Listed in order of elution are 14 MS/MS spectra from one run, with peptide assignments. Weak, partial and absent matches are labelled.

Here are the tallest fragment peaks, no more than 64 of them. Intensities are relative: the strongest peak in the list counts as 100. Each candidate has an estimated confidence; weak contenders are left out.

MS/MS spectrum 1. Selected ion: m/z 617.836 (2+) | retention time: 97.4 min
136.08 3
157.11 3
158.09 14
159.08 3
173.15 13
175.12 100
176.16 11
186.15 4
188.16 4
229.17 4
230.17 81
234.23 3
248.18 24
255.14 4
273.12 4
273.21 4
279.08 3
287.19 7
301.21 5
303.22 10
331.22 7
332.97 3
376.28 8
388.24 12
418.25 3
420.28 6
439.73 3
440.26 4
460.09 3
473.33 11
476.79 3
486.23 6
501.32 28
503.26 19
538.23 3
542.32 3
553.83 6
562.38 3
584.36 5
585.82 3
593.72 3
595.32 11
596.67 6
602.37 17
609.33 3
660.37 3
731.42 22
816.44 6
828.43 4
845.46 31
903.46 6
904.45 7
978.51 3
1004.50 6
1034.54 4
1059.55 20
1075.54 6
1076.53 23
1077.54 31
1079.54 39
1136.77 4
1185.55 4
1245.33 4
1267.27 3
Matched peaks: 175.12 = y1, 503.26 = y4, 903.46 = y8, 331.22 = b1, 388.24 = b2, 501.32 = b3, 602.37 = b4, 731.42 = b5, 845.46 = b6, 1059.55 = b8, 157.11 = y1-H2O, 158.09 = y1-NH3, 273.12 = y2-NH3, 486.23 = y4-NH3, 584.36 = b4-H2O, 828.43 = b6-NH3, 303.22 = a1, 473.33 = a3, 230.17 = whole tag
Putative peptide: [TMT6plex]-TGLTENVDR via the M+1 peak, 99%
PTMs: a TMT 6/10/11-plex tag on the N-terminus | Share of listed intensity explained: 57% | Backbone bonds with an ion: 7 of 8 | Protein match: Zinc finger protein 318 (ZNF318, Q5VUA4) | Position in protein: 2107-2115 | Taxon: Homo sapiens | Neutral mass: 1233.657 Da (M+1 peak)

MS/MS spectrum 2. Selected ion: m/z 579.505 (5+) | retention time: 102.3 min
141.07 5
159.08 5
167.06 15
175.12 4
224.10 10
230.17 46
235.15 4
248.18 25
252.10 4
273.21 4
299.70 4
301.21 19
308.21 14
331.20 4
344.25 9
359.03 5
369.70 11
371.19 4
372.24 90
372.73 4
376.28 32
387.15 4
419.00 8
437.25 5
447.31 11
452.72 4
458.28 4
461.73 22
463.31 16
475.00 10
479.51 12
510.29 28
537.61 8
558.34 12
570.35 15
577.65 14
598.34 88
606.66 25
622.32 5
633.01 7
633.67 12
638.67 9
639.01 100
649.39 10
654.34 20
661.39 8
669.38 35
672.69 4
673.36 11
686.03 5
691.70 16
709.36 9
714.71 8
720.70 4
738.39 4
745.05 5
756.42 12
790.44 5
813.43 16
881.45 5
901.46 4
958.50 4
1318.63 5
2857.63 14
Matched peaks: 376.28 = y1, 301.21 = b1, 372.24 = b2, 598.34 = b4, 669.38 = b5, 756.42 = b6, 813.43 = b7, 790.44 = y4-H2O, 738.39 = b6-H2O, 273.21 = a1, 344.25 = a2, 570.35 = a4, 387.15 = internal PSSD, 230.17 = whole tag
Putative peptide: [TMT6plex]-AAPEASGTPSSDAVSRLEEEM[Oxidation]RK[TMT6plex] via the M+1 peak, 85%
PTMs: a TMT 6/10/11-plex tag on the N-terminus, oxidation on M21 and a TMT 6/10/11-plex tag on K23 | Share of listed intensity explained: 40% | Backbone bonds with an ion: 7 of 22 | Protein match: Coronin-1A (CORO1A, P31146) | Position in protein: 417-439 | Taxon: Homo sapiens | Neutral mass: 2892.489 Da (M+1 peak)

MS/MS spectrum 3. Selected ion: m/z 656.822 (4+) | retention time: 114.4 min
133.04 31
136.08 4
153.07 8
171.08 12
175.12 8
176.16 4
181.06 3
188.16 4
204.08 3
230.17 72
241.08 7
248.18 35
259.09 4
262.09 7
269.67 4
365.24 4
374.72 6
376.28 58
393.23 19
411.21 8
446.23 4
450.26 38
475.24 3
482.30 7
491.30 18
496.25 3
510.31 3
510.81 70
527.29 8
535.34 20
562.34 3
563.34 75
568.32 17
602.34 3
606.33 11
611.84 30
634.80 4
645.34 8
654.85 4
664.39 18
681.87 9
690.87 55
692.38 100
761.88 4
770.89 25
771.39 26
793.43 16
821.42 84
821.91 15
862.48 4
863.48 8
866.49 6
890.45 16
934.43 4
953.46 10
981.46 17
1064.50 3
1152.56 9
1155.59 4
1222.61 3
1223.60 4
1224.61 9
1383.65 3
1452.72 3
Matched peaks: 376.28 = y1, 491.30 = y2, 606.33 = y3, 482.30 = y4(2+), 510.81 = y5(2+), 568.32 = y6(2+), 611.84 = y7(2+), 690.87 = y9(2+), 770.89 = y10(2+), 393.23 = b1, 450.26 = b2, 563.34 = b3, 692.38 = b4, 821.42 = b5, 981.46 = b6, 681.87 = y9-H2O(2+), 761.88 = y10-H2O(2+), 365.24 = a1, 535.34 = a3, 664.39 = a4, 793.43 = a5, 953.46 = a6, 241.08 = internal EE-H2O, 259.09 = internal EE, 262.09 = internal C[Carbamidomethyl]T, 645.34 = internal DGK[TMT6plex]D, 133.04 = C(cam) immonium, 136.08 = Y immonium, 230.17 = whole tag, 771.39 = y10(2+)+i
Putative peptide: [TMT6plex]-YGLEEC[Carbamidomethyl]TC[Carbamidomethyl]ASSDGK[TMT6plex]DDK[TMT6plex] via the M+2 peak, 99%
PTMs: a TMT 6/10/11-plex tag on the N-terminus, carbamidomethylation on C6, carbamidomethylation on C8, a TMT 6/10/11-plex tag on K14 and a TMT 6/10/11-plex tag on K17 | Share of listed intensity explained: 80% | Backbone bonds with an ion: 15 of 16 | Protein match: Disintegrin and metalloproteinase domain-containing protein 10 (ADAM10, O14672) | Position in protein: 575-591 | Taxon: Homo sapiens | Neutral mass: 2623.259 Da (M+2 peak)

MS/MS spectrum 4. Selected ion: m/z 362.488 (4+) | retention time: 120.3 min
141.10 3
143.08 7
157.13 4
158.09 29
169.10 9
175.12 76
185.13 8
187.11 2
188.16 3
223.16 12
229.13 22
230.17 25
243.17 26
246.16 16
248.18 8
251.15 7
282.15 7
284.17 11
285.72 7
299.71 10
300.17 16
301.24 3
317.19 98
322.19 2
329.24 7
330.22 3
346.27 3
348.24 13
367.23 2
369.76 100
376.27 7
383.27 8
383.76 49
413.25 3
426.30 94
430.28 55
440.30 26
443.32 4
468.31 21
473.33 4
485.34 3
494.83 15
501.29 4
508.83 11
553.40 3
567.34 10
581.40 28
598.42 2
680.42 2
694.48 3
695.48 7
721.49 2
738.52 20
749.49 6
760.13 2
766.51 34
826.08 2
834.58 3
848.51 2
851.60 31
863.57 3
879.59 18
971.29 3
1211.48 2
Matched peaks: 175.12 = y1, 246.16 = y2, 317.19 = y3, 430.28 = y4, 567.34 = y5, 284.17 = y5(2+), 680.42 = y6, 848.51 = y8, 329.24 = b1, 485.34 = b2, 243.17 = b2(2+), 598.42 = b3, 299.71 = b3(2+), 695.48 = b4, 348.24 = b4(2+), 766.51 = b5, 383.76 = b5(2+), 879.59 = b6, 440.30 = b6(2+), 508.83 = b7(2+), 158.09 = y1-NH3, 229.13 = y2-NH3, 300.17 = y3-NH3, 413.25 = y4-NH3, 468.31 = b2-NH3, 581.40 = b3-NH3, 749.49 = b5-NH3, 301.24 = a1, 738.52 = a5, 851.60 = a6, 141.10 = internal PA-CO, 143.08 = internal AA, 157.13 = internal AL-CO, 169.10 = internal PA, 185.13 = internal AL, 223.16 = internal LH-CO, 251.15 = internal LH, 322.19 = internal ALH, 230.17 = whole tag
Putative peptide: [TMT6plex]-VRLPALHIAAR via the M+1 peak, 99%
PTMs: a TMT 6/10/11-plex tag on the N-terminus | Share of listed intensity explained: 71% | Backbone bonds with an ion: 10 of 10 | Neutral mass: 1445.923 Da (M+1 peak)

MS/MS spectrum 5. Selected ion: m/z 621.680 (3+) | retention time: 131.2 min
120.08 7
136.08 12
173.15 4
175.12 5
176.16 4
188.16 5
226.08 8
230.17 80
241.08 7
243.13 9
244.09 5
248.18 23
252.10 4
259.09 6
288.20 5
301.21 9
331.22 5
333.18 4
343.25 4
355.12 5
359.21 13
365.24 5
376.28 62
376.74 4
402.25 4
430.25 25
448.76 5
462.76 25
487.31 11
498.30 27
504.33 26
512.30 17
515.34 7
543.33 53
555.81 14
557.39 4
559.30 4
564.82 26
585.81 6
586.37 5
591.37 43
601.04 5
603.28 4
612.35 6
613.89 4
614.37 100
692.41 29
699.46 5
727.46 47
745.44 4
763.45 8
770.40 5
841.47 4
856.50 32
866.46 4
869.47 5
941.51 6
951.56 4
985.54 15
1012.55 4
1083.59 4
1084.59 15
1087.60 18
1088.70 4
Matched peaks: 376.28 = y1, 504.33 = y2, 591.37 = y3, 692.41 = y4, 763.45 = y5, 359.21 = b1, 430.25 = b2, 543.33 = b3, 614.37 = b4, 727.46 = b5, 856.50 = b6, 985.54 = b7, 487.31 = y2-NH3, 745.44 = y5-H2O, 331.22 = a1, 402.25 = a2, 515.34 = a3, 586.37 = a4, 699.46 = a5, 226.08 = internal EN-H2O, 241.08 = internal EE-H2O, 243.13 = internal LE, 244.09 = internal EN, 259.09 = internal EE, 230.17 = whole tag
Putative peptide: [TMT6plex]-EALALEENATSQK[TMT6plex] via the M+1 peak, 99%
PTMs: a TMT 6/10/11-plex tag on the N-terminus and a TMT 6/10/11-plex tag on K13 | Share of listed intensity explained: 66% | Backbone bonds with an ion: 12 of 12 | Protein match: Rho guanine nucleotide exchange factor 40 (ARHGEF40, Q8TER5) | Position in protein: 840-852 | Taxon: Homo sapiens | Neutral mass: 1862.018 Da (M+1 peak)

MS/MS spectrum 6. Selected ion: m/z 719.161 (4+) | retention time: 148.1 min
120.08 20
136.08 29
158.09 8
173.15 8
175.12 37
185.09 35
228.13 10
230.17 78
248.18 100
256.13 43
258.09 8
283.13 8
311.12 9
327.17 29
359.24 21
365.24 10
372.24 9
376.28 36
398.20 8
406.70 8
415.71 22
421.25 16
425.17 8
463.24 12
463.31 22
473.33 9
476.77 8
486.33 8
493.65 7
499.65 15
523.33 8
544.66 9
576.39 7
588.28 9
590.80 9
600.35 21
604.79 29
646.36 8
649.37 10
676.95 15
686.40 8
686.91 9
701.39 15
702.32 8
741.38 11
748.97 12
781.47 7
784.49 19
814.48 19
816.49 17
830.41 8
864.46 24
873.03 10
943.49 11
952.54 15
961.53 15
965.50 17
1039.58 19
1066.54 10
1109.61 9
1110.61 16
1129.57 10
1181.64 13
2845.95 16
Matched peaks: 175.12 = y1, 421.25 = y3, 649.37 = y5, 864.46 = y8, 965.50 = y9, 816.49 = b9(2+), 544.66 = b9(3+), 873.03 = b10(2+), 158.09 = y1-NH3, 120.08 = F immonium, 136.08 = Y immonium, 230.17 = whole tag
Putative peptide: [TMT6plex]-K[TMT6plex]M[Oxidation]K[TMT6plex]PLDGSALYTGSALDFVR via the M+1 peak, 80% / [TMT6plex]-K[TMT6plex]MK[TMT6plex]P[Oxidation]LDGSALYTGSALDFVR via the M+1 peak, 10%
Protein match: Collagen alpha-3(VI) chain (COL6A3, P12111) | Position in protein: 514-533 | Taxon: Homo sapiens | Neutral mass: 2872.615 Da (M+1 peak)

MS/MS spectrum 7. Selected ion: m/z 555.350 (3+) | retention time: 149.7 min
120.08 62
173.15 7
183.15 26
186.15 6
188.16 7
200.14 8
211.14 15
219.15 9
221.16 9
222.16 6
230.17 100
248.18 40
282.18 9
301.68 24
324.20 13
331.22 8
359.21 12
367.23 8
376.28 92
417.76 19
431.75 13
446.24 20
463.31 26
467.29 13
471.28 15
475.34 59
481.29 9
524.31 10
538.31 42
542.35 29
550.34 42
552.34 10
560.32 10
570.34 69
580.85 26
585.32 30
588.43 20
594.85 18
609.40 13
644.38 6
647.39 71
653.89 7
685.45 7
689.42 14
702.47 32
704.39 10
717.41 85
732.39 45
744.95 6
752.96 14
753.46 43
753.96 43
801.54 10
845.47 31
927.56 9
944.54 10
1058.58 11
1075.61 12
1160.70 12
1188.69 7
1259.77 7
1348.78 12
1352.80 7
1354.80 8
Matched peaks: 376.28 = y1, 475.34 = y2, 588.43 = y3, 702.47 = y4, 801.54 = y5, 609.40 = y8(2+), 331.22 = b1, 446.24 = b2, 301.68 = b3(2+), 431.75 = b5(2+), 481.29 = b6(2+), 1075.61 = b7, 538.31 = b7(2+), 1188.69 = b8, 594.85 = b8(2+), 644.38 = b9(2+), 685.45 = y4-NH3, 585.32 = b3-NH3, 732.39 = b4-NH3, 845.47 = b5-NH3, 944.54 = b6-NH3, 1058.58 = b7-NH3, 1160.70 = a8, 120.08 = F immonium, 230.17 = whole tag
Putative peptide: [TMT6plex]-TDRFLVNLVK[TMT6plex] via the M+1 peak, 99%
PTMs: a TMT 6/10/11-plex tag on the N-terminus and a TMT 6/10/11-plex tag on K10 | Share of listed intensity explained: 47% | Backbone bonds with an ion: 8 of 9 | Protein match: Afamin (AFM, P43652) | Position in protein: 547-556 | Taxon: Homo sapiens | Neutral mass: 1663.028 Da (M+1 peak)

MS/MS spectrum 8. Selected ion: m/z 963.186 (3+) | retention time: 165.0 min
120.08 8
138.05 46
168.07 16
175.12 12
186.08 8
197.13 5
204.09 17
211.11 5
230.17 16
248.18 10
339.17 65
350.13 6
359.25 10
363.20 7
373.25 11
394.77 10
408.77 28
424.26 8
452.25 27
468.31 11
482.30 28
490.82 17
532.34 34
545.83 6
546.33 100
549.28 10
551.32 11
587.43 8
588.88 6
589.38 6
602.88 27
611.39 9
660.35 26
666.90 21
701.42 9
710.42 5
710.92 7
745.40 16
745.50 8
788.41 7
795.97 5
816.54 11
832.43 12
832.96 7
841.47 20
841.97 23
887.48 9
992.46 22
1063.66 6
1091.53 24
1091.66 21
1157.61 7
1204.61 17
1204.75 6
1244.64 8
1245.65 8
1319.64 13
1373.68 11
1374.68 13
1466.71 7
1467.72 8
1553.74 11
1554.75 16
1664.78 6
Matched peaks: 175.12 = y1, 363.20 = y3, 549.28 = y4, 745.40 = y6, 832.43 = y7, 992.46 = y8, 1091.53 = y9, 1204.61 = y10, 1319.64 = y11, 1466.71 = y12, 1553.74 = y13, 587.43 = b1, 745.50 = b3, 373.25 = b3(2+), 816.54 = b4, 408.77 = b4(2+), 482.30 = b5(2+), 1091.66 = b6, 546.33 = b6(2+), 1204.75 = b7, 602.88 = b7(2+), 666.90 = b8(2+), 710.42 = b9(2+), 841.47 = b11(2+), 1664.78 = y14-NH3, 701.42 = b9-H2O(2+), 832.96 = b11-NH3(2+), 1063.66 = a6, 197.13 = internal PV, 350.13 = internal SFD, 120.08 = F immonium, 230.17 = whole tag, 710.92 = b9(2+)+i, 841.97 = b11(2+)+i, 1467.72 = y12+i, 1554.75 = y13+i
Putative peptide: [TMT6plex]-K[TMT6plex]SAAFQIQSFDIVC[Carbamidomethyl]SPVWTSR via the M+2 peak, 99%
PTMs: a TMT 6/10/11-plex tag on the N-terminus, a TMT 6/10/11-plex tag on K1 and carbamidomethylation on C14 | Share of listed intensity explained: 58% | Backbone bonds with an ion: 17 of 20 | Protein match: Collagen alpha-1(XII) chain (COL12A1, Q99715) | Position in protein: 2697-2717 | Taxon: Homo sapiens | Neutral mass: 2886.536 Da (M+2 peak)

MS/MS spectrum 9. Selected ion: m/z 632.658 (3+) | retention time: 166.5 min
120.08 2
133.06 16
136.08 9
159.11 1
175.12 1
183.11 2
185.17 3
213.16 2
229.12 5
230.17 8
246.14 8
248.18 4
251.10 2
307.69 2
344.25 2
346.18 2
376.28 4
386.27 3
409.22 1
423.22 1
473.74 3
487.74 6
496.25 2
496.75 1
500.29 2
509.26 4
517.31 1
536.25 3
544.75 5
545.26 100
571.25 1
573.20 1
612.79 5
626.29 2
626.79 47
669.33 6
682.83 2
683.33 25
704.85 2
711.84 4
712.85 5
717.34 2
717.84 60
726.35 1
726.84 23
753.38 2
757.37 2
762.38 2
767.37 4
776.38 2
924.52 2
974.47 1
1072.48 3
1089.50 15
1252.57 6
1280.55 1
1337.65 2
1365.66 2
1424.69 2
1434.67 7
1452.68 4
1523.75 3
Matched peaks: 133.06 = y1, 246.14 = y2, 386.27 = b1, 517.31 = b2, 307.69 = b3(2+), 423.22 = b5(2+), 974.47 = b6, 487.74 = b6(2+), 1089.50 = b7, 545.26 = b7(2+), 1252.57 = b8, 626.79 = b8(2+), 1365.66 = b9, 683.33 = b9(2+), 1452.68 = b10, 726.84 = b10(2+), 776.38 = b11(2+), 229.12 = y2-NH3, 500.29 = b2-NH3, 757.37 = b4-NH3, 1072.48 = b7-NH3, 536.25 = b7-H2O(2+), 1434.67 = b10-H2O, 717.84 = b10-H2O(2+), 767.37 = b11-H2O(2+), 1337.65 = a9, 1424.69 = a10, 185.17 = internal VL-CO, 213.16 = internal VL, 573.20 = internal PC[Carbamidomethyl]AED, 136.08 = Y immonium, 230.17 = whole tag
Putative peptide: [TMT6plex]-RMPC[Carbamidomethyl]AEDYLSVVLN, 99%
PTMs: a TMT 6/10/11-plex tag on the N-terminus and carbamidomethylation on C4 | Share of listed intensity explained: 83% | Backbone bonds with an ion: 12 of 13 | Protein match: Albumin (ALB, P02768) | Position in protein: 469-482 | Taxon: Homo sapiens | Neutral mass: 1894.952 Da

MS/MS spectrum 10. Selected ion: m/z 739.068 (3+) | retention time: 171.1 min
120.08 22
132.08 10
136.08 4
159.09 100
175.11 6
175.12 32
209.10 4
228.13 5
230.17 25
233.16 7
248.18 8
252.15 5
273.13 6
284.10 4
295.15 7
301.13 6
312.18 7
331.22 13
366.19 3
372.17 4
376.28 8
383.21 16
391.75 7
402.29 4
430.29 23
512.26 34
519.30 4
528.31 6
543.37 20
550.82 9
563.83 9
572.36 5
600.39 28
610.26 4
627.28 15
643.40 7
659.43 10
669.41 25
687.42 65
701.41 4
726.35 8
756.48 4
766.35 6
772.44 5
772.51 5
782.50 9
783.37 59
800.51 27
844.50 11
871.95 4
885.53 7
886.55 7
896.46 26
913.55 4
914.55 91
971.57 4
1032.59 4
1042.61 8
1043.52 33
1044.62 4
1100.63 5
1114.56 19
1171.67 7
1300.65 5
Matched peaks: 175.12 = y1, 312.18 = y2, 383.21 = y3, 512.26 = y4, 627.28 = y5, 726.35 = y6, 783.37 = y7, 896.46 = y8, 1043.52 = y9, 1114.56 = y10, 1300.65 = y11, 331.22 = b1, 430.29 = b2, 543.37 = b3, 600.39 = b4, 687.42 = b5, 800.51 = b6, 914.55 = b7, 1100.63 = b8, 1171.67 = b9, 295.15 = y2-NH3, 366.19 = y3-NH3, 610.26 = y5-NH3, 766.35 = y7-NH3, 669.41 = b5-H2O, 782.50 = b6-H2O, 402.29 = a2, 659.43 = a5, 772.51 = a6, 209.10 = internal AH, 228.13 = internal IN, 273.13 = internal NW-CO, 301.13 = internal NW, 372.17 = internal NWA, 120.08 = F immonium, 159.09 = W immonium, 230.17 = whole tag
Putative peptide: [TMT6plex]-TVLGSINWAFLGVDEAHR via the M+1 peak, 99%
PTMs: a TMT 6/10/11-plex tag on the N-terminus | Share of listed intensity explained: 83% | Backbone bonds with an ion: 17 of 17 | Protein match: Chromodomain-helicase-DNA-binding protein 2 (CHD2, O14647) | Position in protein: 604-621 | Taxon: Homo sapiens | Neutral mass: 2214.182 Da (M+1 peak)

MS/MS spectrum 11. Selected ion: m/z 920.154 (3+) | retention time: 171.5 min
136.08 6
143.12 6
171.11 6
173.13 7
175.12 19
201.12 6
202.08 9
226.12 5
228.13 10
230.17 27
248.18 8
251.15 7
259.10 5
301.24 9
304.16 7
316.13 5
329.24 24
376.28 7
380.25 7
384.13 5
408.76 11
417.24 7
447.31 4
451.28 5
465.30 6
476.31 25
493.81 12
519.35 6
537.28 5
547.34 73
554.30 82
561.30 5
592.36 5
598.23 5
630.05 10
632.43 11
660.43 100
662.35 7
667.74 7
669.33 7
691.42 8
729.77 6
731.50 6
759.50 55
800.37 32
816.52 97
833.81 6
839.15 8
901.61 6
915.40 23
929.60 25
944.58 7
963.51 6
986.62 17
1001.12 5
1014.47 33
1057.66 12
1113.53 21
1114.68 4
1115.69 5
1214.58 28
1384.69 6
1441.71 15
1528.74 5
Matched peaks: 175.12 = y1, 304.16 = y2, 417.24 = y3, 554.30 = y4, 669.33 = y5, 800.37 = y6, 915.40 = y7, 1014.47 = y8, 1113.53 = y9, 1214.58 = y10, 1384.69 = y12, 1441.71 = y13, 1528.74 = y14, 329.24 = b1, 476.31 = b2, 547.34 = b3, 660.43 = b4, 759.50 = b5, 816.52 = b6, 929.60 = b7, 986.62 = b8, 1057.66 = b9, 1114.68 = b10, 537.28 = y4-NH3, 301.24 = a1, 519.35 = a3, 632.43 = a4, 731.50 = a5, 901.61 = a7, 143.12 = internal GL-CO, 171.11 = internal GL, 173.13 = internal TV-CO, 201.12 = internal TV, 202.08 = internal SGG, 228.13 = internal GLG, 251.15 = internal HI, 384.13 = internal MDH, 230.17 = whole tag, 1115.69 = b10+i
Putative peptide: [TMT6plex]-VFALVGLGAGN[Deamidated]SGGLTVVDMDHIER via the M+1 peak, 80% / [TMT6plex]-VFALVGLGAGNSGGLTVVDMDHIER via the M+2 peak, 10%
Protein match: Ubiquitin-like modifier-activating enzyme 7 (UBA7, P41226) | Position in protein: 450-474 | Taxon: Homo sapiens | Neutral mass: 2757.440 Da (M+1 peak)

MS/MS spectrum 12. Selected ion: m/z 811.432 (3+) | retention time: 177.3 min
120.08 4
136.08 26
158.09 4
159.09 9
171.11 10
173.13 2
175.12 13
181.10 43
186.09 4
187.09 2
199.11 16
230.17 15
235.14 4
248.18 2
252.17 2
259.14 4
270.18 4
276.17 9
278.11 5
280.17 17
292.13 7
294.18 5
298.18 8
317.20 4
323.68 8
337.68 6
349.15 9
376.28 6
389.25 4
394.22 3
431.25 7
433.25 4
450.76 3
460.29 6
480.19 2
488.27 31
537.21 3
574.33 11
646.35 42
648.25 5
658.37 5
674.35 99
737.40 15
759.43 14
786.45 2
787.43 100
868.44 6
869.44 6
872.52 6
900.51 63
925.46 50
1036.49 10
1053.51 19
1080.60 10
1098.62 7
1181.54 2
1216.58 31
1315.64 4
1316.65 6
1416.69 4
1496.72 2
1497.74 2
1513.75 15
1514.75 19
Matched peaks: 175.12 = y1, 276.17 = y2, 389.25 = y3, 460.29 = y4, 574.33 = y5, 737.40 = y6, 868.44 = y7, 925.46 = y8, 1053.51 = y9, 1216.58 = y10, 1315.64 = y11, 1416.69 = y12, 317.20 = b1, 431.25 = b2, 488.27 = b3, 674.35 = b4, 787.43 = b5, 900.51 = b6, 158.09 = y1-NH3, 259.14 = y2-NH3, 1036.49 = y9-NH3, 646.35 = a4, 759.43 = a5, 872.52 = a6, 186.09 = internal QG, 278.11 = internal YN, 292.13 = internal YQ, 349.15 = internal YQG, 480.19 = internal YQGM, 136.08 = Y immonium, 159.09 = W immonium, 230.17 = whole tag, 869.44 = y7+i, 1316.65 = y11+i
Putative peptide: [TMT6plex]-SNGWILP[Oxidation]TVYQGMYNAITR via the M+3 peak, 90%
PTMs: a TMT 6/10/11-plex tag on the N-terminus and oxidation on P7 | Share of listed intensity explained: 74% | Backbone bonds with an ion: 18 of 18 | Protein match: Aldo-keto reductase family 7 member A3 (AKR7A3, O95154) | Position in protein: 159-177 | Taxon: Homo sapiens | Neutral mass: 2431.274 Da (M+3 peak)

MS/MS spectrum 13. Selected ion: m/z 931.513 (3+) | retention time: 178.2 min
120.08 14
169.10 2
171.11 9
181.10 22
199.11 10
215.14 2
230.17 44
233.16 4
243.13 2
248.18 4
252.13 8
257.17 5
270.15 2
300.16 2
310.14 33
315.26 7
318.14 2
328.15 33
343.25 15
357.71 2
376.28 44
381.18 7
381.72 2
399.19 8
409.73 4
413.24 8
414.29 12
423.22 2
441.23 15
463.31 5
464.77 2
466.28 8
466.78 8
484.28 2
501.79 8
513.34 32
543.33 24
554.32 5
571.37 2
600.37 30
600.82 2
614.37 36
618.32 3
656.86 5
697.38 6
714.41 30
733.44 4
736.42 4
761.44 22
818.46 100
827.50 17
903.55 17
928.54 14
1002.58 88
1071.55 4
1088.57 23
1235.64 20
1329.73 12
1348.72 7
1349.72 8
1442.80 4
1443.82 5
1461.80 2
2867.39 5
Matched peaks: 376.28 = y1, 513.34 = y2, 257.17 = y2(2+), 600.37 = y3, 714.41 = y4, 357.71 = y4(2+), 827.50 = y5, 928.54 = y6, 464.77 = y6(2+), 1088.57 = y7, 1235.64 = y8, 618.32 = y8(2+), 1348.72 = y9, 1461.80 = y10, 343.25 = b1, 414.29 = b2, 543.33 = b3, 614.37 = b4, 761.44 = b5, 818.46 = b6, 1002.58 = b8, 1329.73 = b11, 1442.80 = b12, 697.38 = y4-NH3, 1071.55 = y7-NH3, 315.26 = a1, 733.44 = a5, 169.10 = internal AP, 171.11 = internal GI, 181.10 = internal PT-H2O, 199.11 = internal PT, 215.14 = internal TL, 243.13 = internal EI, 252.13 = internal APT-H2O, 270.15 = internal APT, 310.14 = internal PTE-H2O, 328.15 = internal PTE, 399.19 = internal APTE, 441.23 = internal PTEI, 554.32 = internal PTEIL, 120.08 = F immonium, 230.17 = whole tag, 1349.72 = y9+i
Putative peptide: [TMT6plex]-IAEAFGIAPTEILFC[Carbamidomethyl]TLNSHK[TMT6plex] via the M+2 peak, 99%
PTMs: a TMT 6/10/11-plex tag on the N-terminus, carbamidomethylation on C15 and a TMT 6/10/11-plex tag on K21 | Share of listed intensity explained: 88% | Backbone bonds with an ion: 17 of 20 | Protein match: PDZ domain-containing protein GIPC3 (GIPC3, Q8TF64) | Position in protein: 65-85 | Taxon: Homo sapiens | Neutral mass: 2791.517 Da (M+2 peak)

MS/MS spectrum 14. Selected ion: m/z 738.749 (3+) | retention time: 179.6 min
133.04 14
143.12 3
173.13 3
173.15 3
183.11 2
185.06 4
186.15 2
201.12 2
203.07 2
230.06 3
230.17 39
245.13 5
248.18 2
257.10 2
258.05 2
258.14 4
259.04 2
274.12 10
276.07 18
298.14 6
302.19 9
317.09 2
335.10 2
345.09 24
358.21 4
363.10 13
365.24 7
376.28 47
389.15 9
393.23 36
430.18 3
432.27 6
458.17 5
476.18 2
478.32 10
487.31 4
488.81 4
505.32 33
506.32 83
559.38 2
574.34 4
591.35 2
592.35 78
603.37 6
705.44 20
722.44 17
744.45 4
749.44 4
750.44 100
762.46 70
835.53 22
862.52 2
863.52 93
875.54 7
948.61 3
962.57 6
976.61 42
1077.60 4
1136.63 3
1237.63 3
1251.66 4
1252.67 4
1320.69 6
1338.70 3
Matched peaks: 376.28 = y1, 505.32 = y2, 592.35 = y3, 705.44 = y4, 762.46 = y5, 875.54 = y6, 962.57 = y7, 1077.60 = y8, 1237.63 = y9, 393.23 = b1, 506.32 = b2, 603.37 = b3, 750.44 = b4, 863.52 = b5, 976.61 = b6, 1136.63 = b7, 1251.66 = b8, 1338.70 = b9, 487.31 = y2-H2O, 574.34 = y3-H2O, 744.45 = y5-H2O, 1320.69 = b9-H2O, 365.24 = a1, 478.32 = a2, 722.44 = a4, 835.53 = a5, 948.61 = a6, 173.13 = internal SL-CO, 183.11 = internal SL-H2O, 185.06 = internal DS-H2O, 201.12 = internal SL, 203.07 = internal DS, 245.13 = internal PF, 258.14 = internal SLG, 274.12 = internal LC[Carbamidomethyl], 276.07 = internal C[Carbamidomethyl]D, 345.09 = internal C[Carbamidomethyl]DS-H2O, 358.21 = internal LPF, 363.10 = internal C[Carbamidomethyl]DS, 389.15 = internal LC[Carbamidomethyl]D, 476.18 = internal LC[Carbamidomethyl]DS, 133.04 = C(cam) immonium, 230.17 = whole tag, 1252.67 = b8+i
Putative peptide: [TMT6plex]-YLPFILC[Carbamidomethyl]DSLGLSEK[TMT6plex] via the M+1 peak, 99%
PTMs: a TMT 6/10/11-plex tag on the N-terminus, carbamidomethylation on C7 and a TMT 6/10/11-plex tag on K15 | Share of listed intensity explained: 93% | Backbone bonds with an ion: 14 of 14 | Protein match: Interferon-induced protein 44 (IFI44, Q8TCB0) | Position in protein: 244-258 | Taxon: Homo sapiens | Neutral mass: 2213.225 Da (M+1 peak)

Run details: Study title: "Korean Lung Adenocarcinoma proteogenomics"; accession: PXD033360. The sample material stems from Homo sapiens. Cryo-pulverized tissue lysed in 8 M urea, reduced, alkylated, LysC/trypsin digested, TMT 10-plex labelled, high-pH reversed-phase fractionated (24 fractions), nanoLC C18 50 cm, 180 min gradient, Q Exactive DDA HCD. The sample: material: lung tissue; clinical group: never-smoker lung adenocarcinoma without EGFR or ALK alteration; extract: tryptic peptides, high-pH reversed-phase fraction, global proteome; fraction: 23. Protease used: trypsin. Mass spectrometer: Q Exactive. Fragmentation method: HCD.